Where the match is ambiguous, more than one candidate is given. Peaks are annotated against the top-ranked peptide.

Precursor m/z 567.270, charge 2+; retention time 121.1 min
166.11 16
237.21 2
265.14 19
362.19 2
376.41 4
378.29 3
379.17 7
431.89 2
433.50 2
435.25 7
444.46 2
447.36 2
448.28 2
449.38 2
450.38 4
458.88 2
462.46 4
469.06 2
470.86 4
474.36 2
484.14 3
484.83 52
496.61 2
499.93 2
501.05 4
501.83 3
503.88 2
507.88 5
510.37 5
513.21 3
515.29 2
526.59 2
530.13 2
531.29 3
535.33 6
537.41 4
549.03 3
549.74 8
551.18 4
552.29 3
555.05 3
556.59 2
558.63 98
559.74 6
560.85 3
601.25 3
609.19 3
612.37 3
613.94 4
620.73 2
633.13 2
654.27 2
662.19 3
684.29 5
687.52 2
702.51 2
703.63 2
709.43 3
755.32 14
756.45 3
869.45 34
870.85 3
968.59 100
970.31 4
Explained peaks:
m/z 166.11: y1
m/z 265.14: y2
m/z 379.17: y3
m/z 450.38: y4
m/z 537.41: b2
m/z 684.29: b3
m/z 755.32: b4
m/z 869.45: b5
m/z 968.59: b6
m/z 362.19: y3-17
m/z 558.63: precursor-18^2+
m/z 756.45: b4 isotope
Interpretation: (+229.16)-FC(+57.02)FANVM(+15.99)
Assignment confidence: 99%
PTMs: a TMT 6/10/11-plex tag on the N-terminus, carbamidomethylation on C2 and oxidation on M7; Chemical formula: C48[13C]4H77N10[15N]O13S2; Calculated monoisotopic mass: 1132.5248 Da; Bond coverage: 5 of 6; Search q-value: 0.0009; Source protein: Copii-coated vesicle protein (PAPYR_4655, A0ABQ8UJE8); Residues: 90-96; Peptide ends: one end was not made by the enzyme; Order taken from the database: F1-C2

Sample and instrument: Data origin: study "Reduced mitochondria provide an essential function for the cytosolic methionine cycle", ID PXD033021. Material from Paratrimastix pyriformis was analysed. The sample: material: cells; tmt channels: differential centrifugation subcellular fractions (LOPIT). Protease for the digest: trypsin. Instrument used: Orbitrap Fusion. Fragmentation used: CID. Expect fragment mass errors of up to 0.5 m/z.